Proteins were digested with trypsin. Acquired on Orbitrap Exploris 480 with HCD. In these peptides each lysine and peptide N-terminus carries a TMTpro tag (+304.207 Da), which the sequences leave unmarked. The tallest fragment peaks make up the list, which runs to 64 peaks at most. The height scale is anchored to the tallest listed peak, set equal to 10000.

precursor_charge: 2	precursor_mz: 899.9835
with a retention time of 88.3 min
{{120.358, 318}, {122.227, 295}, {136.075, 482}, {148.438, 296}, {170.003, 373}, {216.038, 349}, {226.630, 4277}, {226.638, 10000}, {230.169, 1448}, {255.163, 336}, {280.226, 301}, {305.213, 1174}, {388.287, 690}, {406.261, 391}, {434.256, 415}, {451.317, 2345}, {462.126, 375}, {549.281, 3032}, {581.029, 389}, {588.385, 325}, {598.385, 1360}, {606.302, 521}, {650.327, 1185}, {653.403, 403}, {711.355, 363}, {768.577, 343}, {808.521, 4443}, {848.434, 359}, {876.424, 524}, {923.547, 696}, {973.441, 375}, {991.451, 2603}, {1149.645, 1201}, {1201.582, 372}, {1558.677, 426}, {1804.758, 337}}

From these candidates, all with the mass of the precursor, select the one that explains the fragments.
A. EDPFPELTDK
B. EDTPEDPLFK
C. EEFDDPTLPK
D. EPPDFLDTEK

Option B. Series b and y, matched ions: 3 for A, 11 for B, 2 for C and 2 for D.

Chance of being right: 99%
Peak identities:
| m/z | ion |
|---|---|
| 305.213 | cleaved tag |
| 406.261 | a(1)+ |
| 434.256 | b(1)+ |
| 451.317 | y(1)+ |
| 549.281 | b(2)+ |
| 598.385 | y(2)+ |
| 650.327 | b(3)+ |
| 808.521 | y(4)+ |
| 848.434 | a(5)+ |
| 876.424 | b(5)+ |
| 923.547 | y(5)+ |
| 973.441 | b(6)-H2O+ |
| 991.451 | b(6)+ |
| 1149.645 | y(7)+ |
| 1201.582 | b(8)+ |